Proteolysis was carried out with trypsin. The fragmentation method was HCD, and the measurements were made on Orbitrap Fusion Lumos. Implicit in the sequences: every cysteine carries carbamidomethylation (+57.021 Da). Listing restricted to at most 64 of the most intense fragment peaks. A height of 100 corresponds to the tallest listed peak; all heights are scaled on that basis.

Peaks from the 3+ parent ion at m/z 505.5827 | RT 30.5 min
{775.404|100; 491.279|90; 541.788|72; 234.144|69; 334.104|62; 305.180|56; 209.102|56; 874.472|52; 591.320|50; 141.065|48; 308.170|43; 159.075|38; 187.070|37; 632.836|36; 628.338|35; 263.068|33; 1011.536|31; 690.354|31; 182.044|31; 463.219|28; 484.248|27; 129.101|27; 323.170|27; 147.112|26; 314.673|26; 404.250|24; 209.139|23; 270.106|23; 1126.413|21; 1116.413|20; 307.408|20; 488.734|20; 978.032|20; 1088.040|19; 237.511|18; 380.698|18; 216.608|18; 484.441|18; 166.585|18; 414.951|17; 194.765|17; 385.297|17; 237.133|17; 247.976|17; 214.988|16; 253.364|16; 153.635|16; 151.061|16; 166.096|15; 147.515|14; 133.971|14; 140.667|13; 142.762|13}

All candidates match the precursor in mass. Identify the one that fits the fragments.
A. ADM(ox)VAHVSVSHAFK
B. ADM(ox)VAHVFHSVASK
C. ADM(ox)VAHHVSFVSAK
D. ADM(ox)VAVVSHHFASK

Answer: B
How many b and y ions does each candidate match? 8 for A, 14 for B, 9 for C and 8 for D.

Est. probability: 0.99
Interpreted peaks: 775.404 -> y7 | 491.279 -> y5 | 541.788 -> y10 2+ | 234.144 -> y2 | 334.104 -> b3 | 305.180 -> y3 | 209.102 -> internal AH | 874.472 -> y8 | 591.320 -> y11 2+ | 308.170 -> internal VAH | 159.075 -> a2 | 187.070 -> b2 | 628.338 -> y6 | 263.068 -> internal DM(ox) | 1011.536 -> y9 | 484.248 -> precursor-CH4SO 3+ | 129.101 -> y1-H2O | 147.112 -> y1 | 314.673 -> y6 2+ | 404.250 -> y4 | 209.139 -> internal HV-CO | 270.106 -> b3-CH4SO | 237.133 -> internal HV